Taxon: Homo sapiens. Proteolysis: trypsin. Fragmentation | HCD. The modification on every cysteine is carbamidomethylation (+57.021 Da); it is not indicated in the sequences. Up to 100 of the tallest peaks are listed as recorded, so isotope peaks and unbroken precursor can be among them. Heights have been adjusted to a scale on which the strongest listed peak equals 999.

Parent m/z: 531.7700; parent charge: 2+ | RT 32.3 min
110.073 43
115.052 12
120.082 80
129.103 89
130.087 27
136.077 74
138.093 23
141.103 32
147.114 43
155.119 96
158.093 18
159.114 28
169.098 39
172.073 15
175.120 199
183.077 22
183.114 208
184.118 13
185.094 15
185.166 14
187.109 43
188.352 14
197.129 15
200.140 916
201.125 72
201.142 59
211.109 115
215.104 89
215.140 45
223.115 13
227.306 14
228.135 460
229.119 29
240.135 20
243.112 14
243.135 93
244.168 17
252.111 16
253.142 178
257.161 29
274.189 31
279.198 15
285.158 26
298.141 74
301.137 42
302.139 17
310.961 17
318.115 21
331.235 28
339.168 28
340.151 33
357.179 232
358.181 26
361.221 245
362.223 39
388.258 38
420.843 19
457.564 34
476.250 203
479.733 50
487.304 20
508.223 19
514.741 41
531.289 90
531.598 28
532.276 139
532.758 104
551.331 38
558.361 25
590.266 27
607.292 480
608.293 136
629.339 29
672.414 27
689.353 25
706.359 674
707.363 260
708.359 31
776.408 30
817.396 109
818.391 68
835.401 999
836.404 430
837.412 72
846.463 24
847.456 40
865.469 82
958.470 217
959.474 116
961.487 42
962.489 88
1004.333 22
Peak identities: 835.401 -> y7; 200.140 -> a2; 706.359 -> y6; 607.292 -> y5; 228.135 -> b2; 836.404 -> y7 M+1; 707.363 -> y6 M+1; 361.221 -> y3; 357.179 -> b3; 476.250 -> y4; 175.120 -> y1; 608.293 -> y5 M+1; 211.109 -> b2-NH3; 817.396 -> y7-H2O; 243.135 -> int. LE; 837.412 -> y7 M+2; 201.125 -> int. EV-CO; 201.142 -> a2 M+1; 215.140 -> int. LE-CO; 187.109 -> int. SV; 362.223 -> y3 M+1; 169.098 -> int. SV-H2O; 340.151 -> b3-NH3; 274.189 -> y2; 257.161 -> y2-NH3; 229.119 -> int. EV; 339.168 -> b3-H2O; 159.114 -> int. SV-CO; 590.266 -> y5-NH3; 358.181 -> b3 M+1; 158.093 -> y1-NH3
Candidate sequences:
1. NLEVMDSVR (almost certain)
Modifications: none; Molecular formula: C43H75N13O16S; Monoisotopic mass: 1061.5175 Da; Error: +7.4 ppm; Bonds covered: 7 of 8; Source protein: Protein Wnt-4 (WNT4, P56705); Organism: Homo sapiens; Neutral mass: 1061.525 Da; Residues whose order the peaks leave open: N1-L2